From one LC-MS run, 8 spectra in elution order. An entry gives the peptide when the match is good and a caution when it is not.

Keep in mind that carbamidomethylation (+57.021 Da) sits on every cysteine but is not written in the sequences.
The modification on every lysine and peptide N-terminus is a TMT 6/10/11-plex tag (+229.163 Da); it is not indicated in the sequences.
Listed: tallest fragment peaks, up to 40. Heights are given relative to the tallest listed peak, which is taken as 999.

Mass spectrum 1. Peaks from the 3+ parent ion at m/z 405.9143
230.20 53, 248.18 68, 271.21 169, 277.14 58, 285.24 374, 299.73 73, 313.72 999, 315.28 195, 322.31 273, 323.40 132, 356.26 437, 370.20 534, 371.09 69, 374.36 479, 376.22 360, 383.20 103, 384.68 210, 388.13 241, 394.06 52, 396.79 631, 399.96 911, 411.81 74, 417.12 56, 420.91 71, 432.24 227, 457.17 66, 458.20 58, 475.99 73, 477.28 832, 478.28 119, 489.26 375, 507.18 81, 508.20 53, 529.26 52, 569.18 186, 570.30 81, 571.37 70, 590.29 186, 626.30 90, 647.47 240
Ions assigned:
376.22 → y1 +K
477.28 → y2 +T
590.29 → y3 +L
647.47 → y4 +G
432.24 → b2 +AM
569.18 → b3 +H
285.24 → b3²⁺
626.30 → b4 +G
313.72 → b4²⁺
370.20 → b5²⁺ +L
420.91 → b6²⁺ +T
315.28 → y4-H2O²⁺
411.81 → b6-H2O²⁺
399.96 → parent-H2O³⁺
478.28 → y2 13C
570.30 → b3 13C
ID: AMHGLTK (prob. 99%)

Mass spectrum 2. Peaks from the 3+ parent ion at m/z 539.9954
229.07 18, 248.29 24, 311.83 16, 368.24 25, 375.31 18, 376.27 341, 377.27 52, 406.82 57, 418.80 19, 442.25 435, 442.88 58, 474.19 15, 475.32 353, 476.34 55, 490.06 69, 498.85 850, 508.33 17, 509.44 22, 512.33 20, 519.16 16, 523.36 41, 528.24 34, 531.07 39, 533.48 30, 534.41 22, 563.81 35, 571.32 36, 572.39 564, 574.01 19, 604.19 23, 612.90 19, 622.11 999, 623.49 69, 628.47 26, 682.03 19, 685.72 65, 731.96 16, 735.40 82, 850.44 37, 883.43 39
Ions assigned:
376.27 → y1 +K
475.32 → y2 +V
735.40 → y4 +LF
368.24 → y4²⁺
406.82 → b7²⁺
883.43 → b8 +A
442.25 → b8²⁺
498.85 → b9²⁺ +L
572.39 → b10²⁺ +F
622.11 → b11²⁺ +V
512.33 → a4
377.27 → y1 13C
476.34 → y2 13C
ID: AAPATGNALFVK (prob. 90%)

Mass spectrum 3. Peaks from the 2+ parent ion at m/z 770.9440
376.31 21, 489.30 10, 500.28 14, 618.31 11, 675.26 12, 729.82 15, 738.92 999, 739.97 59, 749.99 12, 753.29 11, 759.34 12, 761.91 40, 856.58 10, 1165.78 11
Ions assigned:
376.31 → y1 +K
489.30 → y2 +L
618.31 → b4
761.91 → parent-H2O²⁺
ID: STLSM(ox)TWLK (prob. 90%)

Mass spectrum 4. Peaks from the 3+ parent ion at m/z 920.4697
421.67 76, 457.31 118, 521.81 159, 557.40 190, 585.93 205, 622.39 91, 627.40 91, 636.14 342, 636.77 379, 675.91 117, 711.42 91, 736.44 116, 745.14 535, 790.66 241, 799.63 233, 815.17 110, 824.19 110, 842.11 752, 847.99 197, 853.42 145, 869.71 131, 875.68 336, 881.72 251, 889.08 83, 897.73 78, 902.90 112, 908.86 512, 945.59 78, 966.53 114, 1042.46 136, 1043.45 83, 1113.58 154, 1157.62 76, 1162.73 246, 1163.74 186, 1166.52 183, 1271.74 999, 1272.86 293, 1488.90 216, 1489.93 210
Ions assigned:
853.42 → y8
966.53 → y9 +L
1162.73 → y11 +PV
1488.90 → y15
745.14 → y15²⁺
824.19 → y17²⁺ +GT
421.67 → b6²⁺
1042.46 → b8 +AE
521.81 → b8²⁺
1113.58 → b9 +A
557.40 → b9²⁺
585.93 → b10²⁺ +G
799.63 → b15²⁺
847.99 → b16²⁺ +P
897.73 → b17²⁺ +V
1166.52 → b22²⁺
815.17 → y17-H2O²⁺
711.42 → b13-H2O²⁺
790.66 → b15-H2O²⁺
1043.45 → b8 13C
1163.74 → y11 13C
1489.93 → y15 13C
ID: ADAPEEAEAGTPAGTPVLGEHTPITV (prob. 90%)

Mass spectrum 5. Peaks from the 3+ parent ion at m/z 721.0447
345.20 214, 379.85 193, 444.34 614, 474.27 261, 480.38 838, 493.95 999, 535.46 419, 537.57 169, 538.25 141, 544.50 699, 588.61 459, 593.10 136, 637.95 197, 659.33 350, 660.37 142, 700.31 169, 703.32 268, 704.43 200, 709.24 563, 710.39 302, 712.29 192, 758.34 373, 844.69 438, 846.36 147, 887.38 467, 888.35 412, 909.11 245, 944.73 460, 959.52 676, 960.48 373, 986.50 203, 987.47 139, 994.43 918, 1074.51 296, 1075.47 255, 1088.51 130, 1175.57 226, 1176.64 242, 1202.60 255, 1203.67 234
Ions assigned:
345.20 → y3 +AVR
474.27 → y4 +E
959.52 → y8
480.38 → y8²⁺
1074.51 → y9 +D
537.57 → y9²⁺
1175.57 → y10 +T
588.61 → y10²⁺
637.95 → y11²⁺ +V
659.33 → b4
758.34 → b5 +V
379.85 → b5²⁺
887.38 → b6 +E
986.50 → b7 +V
493.95 → b7²⁺
544.50 → b8²⁺ +T
1202.60 → b9 +D
844.69 → b13²⁺
909.11 → b14²⁺ +E
944.73 → b15²⁺ +A
994.43 → b16²⁺ +V
535.46 → b8-H2O²⁺
660.37 → b4 13C
960.48 → y8 13C
987.47 → b7 13C
1075.47 → y9 13C
1203.67 → b9 13C
ID: MGIQVEVTDPM(ox)QLEAVR (prob. 99%)

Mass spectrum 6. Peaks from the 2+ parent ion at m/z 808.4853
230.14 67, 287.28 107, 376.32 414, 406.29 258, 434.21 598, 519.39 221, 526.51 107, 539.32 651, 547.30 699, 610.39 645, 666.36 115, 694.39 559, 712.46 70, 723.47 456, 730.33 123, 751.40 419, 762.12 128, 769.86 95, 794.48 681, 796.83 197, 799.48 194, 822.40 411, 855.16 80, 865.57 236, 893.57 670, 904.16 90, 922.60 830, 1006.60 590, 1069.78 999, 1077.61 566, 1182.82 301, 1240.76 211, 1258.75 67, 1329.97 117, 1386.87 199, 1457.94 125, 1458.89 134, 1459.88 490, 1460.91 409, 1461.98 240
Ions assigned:
376.32 → y1 +K
539.32 → y2 +Y
610.39 → y3 +A
723.47 → y4 +L
794.48 → y5 +A
865.57 → y6 +A
922.60 → y7 +G
1069.78 → y8 +F
1182.82 → y9 +I
1329.97 → y10 +F
287.28 → b1 +G
434.21 → b2 +F
547.30 → b3 +I
694.39 → b4 +F
751.40 → b5 +G
822.40 → b6 +A
893.57 → b7 +A
1006.60 → b8 +L
1077.61 → b9 +A
1240.76 → b10 +Y
406.29 → a2
519.39 → a3
666.36 → a4
799.48 → parent-H2O²⁺
ID: GFIFGAALAYK (prob. 99%)

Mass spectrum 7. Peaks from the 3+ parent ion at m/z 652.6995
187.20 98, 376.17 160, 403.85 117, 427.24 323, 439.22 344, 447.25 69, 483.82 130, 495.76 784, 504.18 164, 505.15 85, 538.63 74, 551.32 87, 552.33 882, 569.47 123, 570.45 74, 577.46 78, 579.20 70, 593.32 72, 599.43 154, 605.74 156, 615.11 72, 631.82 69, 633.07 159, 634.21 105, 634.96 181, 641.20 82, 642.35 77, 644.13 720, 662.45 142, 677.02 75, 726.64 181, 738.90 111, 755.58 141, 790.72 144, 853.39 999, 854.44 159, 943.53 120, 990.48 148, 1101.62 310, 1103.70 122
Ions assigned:
593.32 → y5
853.39 → y7 +PY
427.24 → y7²⁺
483.82 → y8²⁺ +I
403.85 → b6²⁺
439.22 → b7²⁺ +A
990.48 → b8 +L
495.76 → b8²⁺
1103.70 → b9 +I
552.33 → b9²⁺
738.90 → b12²⁺ +PYL
376.17 → y3-NH3
854.44 → y7 13C
ID: TAGLYAALIPYLSM(ox)AR (prob. 60%)

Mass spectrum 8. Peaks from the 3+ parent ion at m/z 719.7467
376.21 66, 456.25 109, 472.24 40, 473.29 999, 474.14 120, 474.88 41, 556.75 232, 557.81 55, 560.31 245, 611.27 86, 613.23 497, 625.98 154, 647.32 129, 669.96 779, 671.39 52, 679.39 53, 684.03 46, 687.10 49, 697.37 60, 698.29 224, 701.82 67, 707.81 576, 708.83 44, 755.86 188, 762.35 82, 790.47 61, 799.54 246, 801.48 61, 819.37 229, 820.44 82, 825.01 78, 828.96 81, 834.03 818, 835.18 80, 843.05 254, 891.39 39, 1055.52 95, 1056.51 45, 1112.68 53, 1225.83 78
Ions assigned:
376.21 → y1 +K
473.29 → y2 +P
560.31 → y3 +S
647.32 → y4 +S
762.35 → y5 +D
819.37 → y6 +G
456.25 → b2 +LI
1055.52 → b7
1112.68 → b8 +G
556.75 → b8²⁺
1225.83 → b9 +L
613.23 → b9²⁺
669.96 → b10²⁺ +L
698.29 → b11²⁺ +G
755.86 → b12²⁺ +D
799.54 → b13²⁺ +S
843.05 → b14²⁺ +S
891.39 → b15²⁺ +P
801.48 → y6-H2O
790.47 → b13-H2O²⁺
834.03 → b14-H2O²⁺
474.14 → y2 13C
820.44 → y6 13C
1056.51 → b7 13C
ID: LIPEMLEGLLGDSSPK (prob. 99%)

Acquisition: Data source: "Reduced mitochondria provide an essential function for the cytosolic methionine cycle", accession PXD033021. Biological source: Paratrimastix pyriformis. Proteolytic enzyme: trypsin. Measured on Orbitrap Fusion (CID). MS2 resolution: low (0.5 m/z tolerance).